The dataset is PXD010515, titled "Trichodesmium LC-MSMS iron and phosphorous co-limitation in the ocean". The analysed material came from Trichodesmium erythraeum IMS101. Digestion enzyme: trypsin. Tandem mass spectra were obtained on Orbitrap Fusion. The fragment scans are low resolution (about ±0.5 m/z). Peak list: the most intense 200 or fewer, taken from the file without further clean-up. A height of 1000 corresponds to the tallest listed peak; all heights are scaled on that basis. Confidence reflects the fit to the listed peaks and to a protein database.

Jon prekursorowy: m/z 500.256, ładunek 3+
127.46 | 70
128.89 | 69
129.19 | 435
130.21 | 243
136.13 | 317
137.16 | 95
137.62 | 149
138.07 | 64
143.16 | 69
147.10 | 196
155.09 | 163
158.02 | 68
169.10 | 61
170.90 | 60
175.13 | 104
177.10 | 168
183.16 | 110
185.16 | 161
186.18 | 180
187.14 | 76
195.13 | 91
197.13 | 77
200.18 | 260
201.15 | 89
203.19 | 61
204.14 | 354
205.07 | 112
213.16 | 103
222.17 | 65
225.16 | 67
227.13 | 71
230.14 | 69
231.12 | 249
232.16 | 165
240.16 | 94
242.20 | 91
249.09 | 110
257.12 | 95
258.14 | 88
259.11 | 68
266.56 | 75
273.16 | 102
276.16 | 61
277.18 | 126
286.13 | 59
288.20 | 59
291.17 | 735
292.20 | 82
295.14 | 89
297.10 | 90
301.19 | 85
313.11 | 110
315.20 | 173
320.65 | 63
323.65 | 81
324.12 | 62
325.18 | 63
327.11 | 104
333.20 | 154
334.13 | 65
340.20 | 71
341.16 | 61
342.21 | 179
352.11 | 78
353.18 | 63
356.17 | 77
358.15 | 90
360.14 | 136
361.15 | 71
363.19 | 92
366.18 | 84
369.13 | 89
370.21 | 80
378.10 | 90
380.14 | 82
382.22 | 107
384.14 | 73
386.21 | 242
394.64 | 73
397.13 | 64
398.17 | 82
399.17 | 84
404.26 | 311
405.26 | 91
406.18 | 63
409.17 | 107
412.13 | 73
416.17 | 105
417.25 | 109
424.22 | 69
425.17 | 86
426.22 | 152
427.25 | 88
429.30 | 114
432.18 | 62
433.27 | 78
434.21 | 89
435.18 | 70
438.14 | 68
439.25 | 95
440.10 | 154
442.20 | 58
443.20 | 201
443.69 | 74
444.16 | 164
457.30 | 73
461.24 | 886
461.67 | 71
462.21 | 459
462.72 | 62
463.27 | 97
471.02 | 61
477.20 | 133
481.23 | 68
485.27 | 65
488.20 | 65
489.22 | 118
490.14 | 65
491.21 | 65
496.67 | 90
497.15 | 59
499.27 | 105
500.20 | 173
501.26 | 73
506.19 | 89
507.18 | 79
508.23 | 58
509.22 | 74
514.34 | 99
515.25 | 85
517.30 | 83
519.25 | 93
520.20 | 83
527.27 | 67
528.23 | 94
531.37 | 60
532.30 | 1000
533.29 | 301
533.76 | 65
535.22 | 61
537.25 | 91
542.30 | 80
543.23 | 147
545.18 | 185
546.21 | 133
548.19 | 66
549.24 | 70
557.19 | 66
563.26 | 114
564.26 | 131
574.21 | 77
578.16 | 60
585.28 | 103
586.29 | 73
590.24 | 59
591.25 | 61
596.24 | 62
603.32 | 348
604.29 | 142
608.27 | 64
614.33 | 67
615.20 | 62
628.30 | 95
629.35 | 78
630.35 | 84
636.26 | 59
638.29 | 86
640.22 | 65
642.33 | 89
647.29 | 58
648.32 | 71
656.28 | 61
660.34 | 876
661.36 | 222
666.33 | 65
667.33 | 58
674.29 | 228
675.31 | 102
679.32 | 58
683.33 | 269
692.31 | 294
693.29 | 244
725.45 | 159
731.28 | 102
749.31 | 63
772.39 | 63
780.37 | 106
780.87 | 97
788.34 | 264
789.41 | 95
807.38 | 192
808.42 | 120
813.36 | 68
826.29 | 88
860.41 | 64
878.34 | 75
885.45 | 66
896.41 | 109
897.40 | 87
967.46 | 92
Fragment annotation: 147.10 = y1, 204.14 = y2, 291.17 = y3, 404.26 = y4, 461.24 = y5, 532.30 = y6, 603.32 = y7, 660.34 = y8, 807.38 = y9, 519.25 = y11^2+, 333.20 = b3, 563.26 = b5, 692.31 = b6, 896.41 = b8, 967.46 = b9, 386.21 = y4-H2O, 443.20 = y5-H2O, 315.20 = b3-H2O, 674.29 = b6-H2O, 186.18 = b2 or y2-H2O, 405.26 = y4 isotope, 533.29 = y6 isotope, 604.29 = y7 isotope, 661.36 = y8 isotope, 808.42 = y9 isotope
Top hit: GKFETEFGAAGLSGK, firm
Modified residues: none
Molecular formula: C67H103N17O22
Monoisotopic mass: 1497.7464 Da
Matched intensity: 31%
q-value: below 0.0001